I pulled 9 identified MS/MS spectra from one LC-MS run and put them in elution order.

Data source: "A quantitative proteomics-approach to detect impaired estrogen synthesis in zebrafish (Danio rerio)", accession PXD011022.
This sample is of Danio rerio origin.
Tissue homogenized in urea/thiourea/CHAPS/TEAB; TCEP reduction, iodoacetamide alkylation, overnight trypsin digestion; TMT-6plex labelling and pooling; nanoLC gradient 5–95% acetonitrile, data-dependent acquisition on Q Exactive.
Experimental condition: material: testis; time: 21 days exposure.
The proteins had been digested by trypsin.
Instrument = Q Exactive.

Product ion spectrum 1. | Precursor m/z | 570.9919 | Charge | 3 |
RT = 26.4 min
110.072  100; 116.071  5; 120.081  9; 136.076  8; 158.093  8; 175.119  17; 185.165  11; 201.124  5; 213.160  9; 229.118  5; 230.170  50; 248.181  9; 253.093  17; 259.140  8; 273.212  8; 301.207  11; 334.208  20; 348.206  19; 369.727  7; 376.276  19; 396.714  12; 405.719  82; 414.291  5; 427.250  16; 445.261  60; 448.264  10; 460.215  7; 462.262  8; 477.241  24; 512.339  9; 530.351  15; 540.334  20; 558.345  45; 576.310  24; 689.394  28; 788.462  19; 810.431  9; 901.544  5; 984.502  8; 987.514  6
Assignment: (tmt)-DPPRDIQHFK(tmt) [very likely]
Theoretical neutral mass: 1709.9619 Da
Cleavages seen: 4 of 9
Fragment assignments: [(110.07, "imm H"), (120.08, "imm F"), (230.17, "intact tag"), (348.21, "b4^2+"), (376.28, "y1"), (396.71, "b5-18^2+"), (405.72, "b5^2+"), (462.26, "b6^2+"), (788.46, "y4"), (810.43, "b5"), (901.54, "y5")]

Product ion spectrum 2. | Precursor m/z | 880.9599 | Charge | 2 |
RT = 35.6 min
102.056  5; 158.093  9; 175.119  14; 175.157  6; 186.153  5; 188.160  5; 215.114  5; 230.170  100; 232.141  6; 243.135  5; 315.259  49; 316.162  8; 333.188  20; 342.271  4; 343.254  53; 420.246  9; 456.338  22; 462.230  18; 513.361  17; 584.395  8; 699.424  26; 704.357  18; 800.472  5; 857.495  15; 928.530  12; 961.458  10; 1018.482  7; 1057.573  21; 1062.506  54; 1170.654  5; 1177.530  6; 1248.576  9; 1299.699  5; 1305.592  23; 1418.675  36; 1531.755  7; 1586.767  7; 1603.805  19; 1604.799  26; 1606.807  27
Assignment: (tmt)-ILGADTGAELEETGR [near certain]
Theoretical neutral mass: 1759.9155 Da
Cleavages seen: 14 of 14
Fragment assignments: [(102.06, "imm E"), (158.09, "y1-17"), (175.12, "y1"), (215.11, "y2-17"), (230.17, "intact tag"), (232.14, "y2"), (243.14, "internal EL"), (315.26, "a1"), (316.16, "y3-17"), (333.19, "y3"), (343.25, "b1"), (456.34, "b2"), (462.23, "y4"), (513.36, "b3"), (584.40, "b4"), (699.42, "b5"), (704.36, "y6"), (800.47, "b6"), (857.50, "b7"), (928.53, "b8"), (961.46, "y9"), (1057.57, "b9"), (1062.51, "y10"), (1170.65, "b10"), (1177.53, "y11"), (1248.58, "y12"), (1299.70, "b11"), (1305.59, "y13"), (1418.68, "y14")]

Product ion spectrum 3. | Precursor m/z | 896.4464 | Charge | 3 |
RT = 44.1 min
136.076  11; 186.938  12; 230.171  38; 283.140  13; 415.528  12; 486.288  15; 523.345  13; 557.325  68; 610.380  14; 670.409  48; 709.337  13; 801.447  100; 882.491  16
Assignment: (tmt)-QQAIMPGQSYELDDGTNSFK(tmt) [very likely]
Theoretical neutral mass: 2686.3314 Da
Cleavages seen: 7 of 19
Fragment assignments: [(136.08, "imm Y"), (230.17, "intact tag"), (283.14, "internal PGQ"), (486.29, "b2"), (523.35, "y2"), (557.33, "b3"), (610.38, "y3"), (670.41, "b4"), (801.45, "b5"), (882.49, "y6")]

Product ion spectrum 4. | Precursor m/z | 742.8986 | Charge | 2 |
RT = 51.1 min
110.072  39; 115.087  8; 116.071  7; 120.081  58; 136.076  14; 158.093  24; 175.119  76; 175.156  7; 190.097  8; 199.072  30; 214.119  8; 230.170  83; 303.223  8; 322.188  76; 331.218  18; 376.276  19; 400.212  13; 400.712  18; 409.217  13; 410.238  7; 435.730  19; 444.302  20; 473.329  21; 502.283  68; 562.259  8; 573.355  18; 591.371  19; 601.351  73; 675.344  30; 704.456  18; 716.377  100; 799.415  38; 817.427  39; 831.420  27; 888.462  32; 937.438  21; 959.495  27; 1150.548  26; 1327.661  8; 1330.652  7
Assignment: (tmt)-TIFIEQSDFR [near certain]
Theoretical neutral mass: 1483.7874 Da
Cleavages seen: 6 of 9
Fragment assignments: [(120.08, "imm F"), (158.09, "y1-17"), (175.12, "y1"), (230.17, "intact tag"), (303.22, "a1"), (322.19, "y2"), (331.22, "b1"), (444.30, "b2"), (573.36, "b3-18"), (591.37, "b3"), (704.46, "b4")]
Another precursor seems to contribute: (tmt)-GTGGVDTASVGGVFDISNADR (3+), giving b4 502.28, y5 562.26, b5 601.35, y6 675.34, b6 716.38, b7 817.43, b8 888.46, y8 937.44, y11 1150.55

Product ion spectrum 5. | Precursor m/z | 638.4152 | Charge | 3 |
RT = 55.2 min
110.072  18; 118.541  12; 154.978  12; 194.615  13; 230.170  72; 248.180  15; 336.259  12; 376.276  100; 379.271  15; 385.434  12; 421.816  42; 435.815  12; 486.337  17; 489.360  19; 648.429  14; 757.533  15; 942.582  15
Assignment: (tmt)-K(tmt)LGITPLNELK(tmt) [near certain]
Theoretical neutral mass: 1912.2330 Da
Cleavages seen: 6 of 10
Fragment assignments: [(230.17, "intact tag"), (376.28, "y1"), (379.27, "b3^2+"), (435.82, "b4^2+"), (486.34, "b5^2+"), (489.36, "y2"), (648.43, "b8^2+"), (757.53, "b3"), (942.58, "y6")]

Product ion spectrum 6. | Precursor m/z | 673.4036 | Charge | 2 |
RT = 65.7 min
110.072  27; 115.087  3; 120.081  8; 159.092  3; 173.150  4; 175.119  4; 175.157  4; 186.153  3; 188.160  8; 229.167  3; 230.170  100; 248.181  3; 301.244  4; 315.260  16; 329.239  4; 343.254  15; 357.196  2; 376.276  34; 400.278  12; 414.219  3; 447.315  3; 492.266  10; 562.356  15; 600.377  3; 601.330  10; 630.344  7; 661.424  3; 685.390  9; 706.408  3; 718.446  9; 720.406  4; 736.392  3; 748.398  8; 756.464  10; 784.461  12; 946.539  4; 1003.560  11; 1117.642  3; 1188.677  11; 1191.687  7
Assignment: (tmt)-LGPMGVWK(tmt) [near certain]
Theoretical neutral mass: 1344.7994 Da
Cleavages seen: 6 of 7
Fragment assignments: [(159.09, "imm W"), (230.17, "intact tag"), (315.26, "a1"), (343.25, "b1"), (376.28, "y1"), (400.28, "b2"), (562.36, "y2"), (661.42, "y3"), (685.39, "b5"), (718.45, "y4"), (756.46, "a6"), (784.46, "b6"), (946.54, "y6"), (1003.56, "y7")]

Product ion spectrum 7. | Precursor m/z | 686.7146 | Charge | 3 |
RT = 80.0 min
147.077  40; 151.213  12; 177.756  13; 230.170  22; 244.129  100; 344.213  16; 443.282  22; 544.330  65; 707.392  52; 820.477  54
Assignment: (tmt)-NVTYLPSGQGTLLQLPQ [very likely]
Theoretical neutral mass: 2057.1360 Da
Cleavages seen: 7 of 16
Fragment assignments: [(147.08, "y1"), (230.17, "intact tag"), (244.13, "y2"), (344.21, "b1"), (443.28, "b2"), (544.33, "b3"), (707.39, "b4"), (820.48, "b5")]

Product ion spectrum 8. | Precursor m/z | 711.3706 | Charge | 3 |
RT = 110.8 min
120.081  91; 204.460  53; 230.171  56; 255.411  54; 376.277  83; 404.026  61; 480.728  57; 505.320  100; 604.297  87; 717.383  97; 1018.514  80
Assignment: (tmt)-VC(cam)DLVSDFSVFEEK(tmt) [very likely]
Theoretical neutral mass: 2131.0913 Da
Cleavages seen: 5 of 13
Fragment assignments: [(120.08, "imm F"), (230.17, "intact tag"), (376.28, "y1"), (505.32, "y2"), (604.30, "b3"), (717.38, "b4"), (1018.51, "b7")]

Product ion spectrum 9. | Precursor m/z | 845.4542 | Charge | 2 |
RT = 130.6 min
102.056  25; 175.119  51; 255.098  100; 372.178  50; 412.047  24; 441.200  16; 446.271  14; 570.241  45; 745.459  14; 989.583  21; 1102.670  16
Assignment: (ac)-TEVSEILMSVLSAIR [very likely]
Theoretical neutral mass: 1688.9019 Da
Cleavages seen: 6 of 14
Fragment assignments: [(102.06, "imm E"), (175.12, "y1"), (255.10, "b2-18"), (372.18, "b3"), (441.20, "b4-18"), (446.27, "y4"), (570.24, "b5-18"), (745.46, "y7"), (989.58, "y9"), (1102.67, "y10")]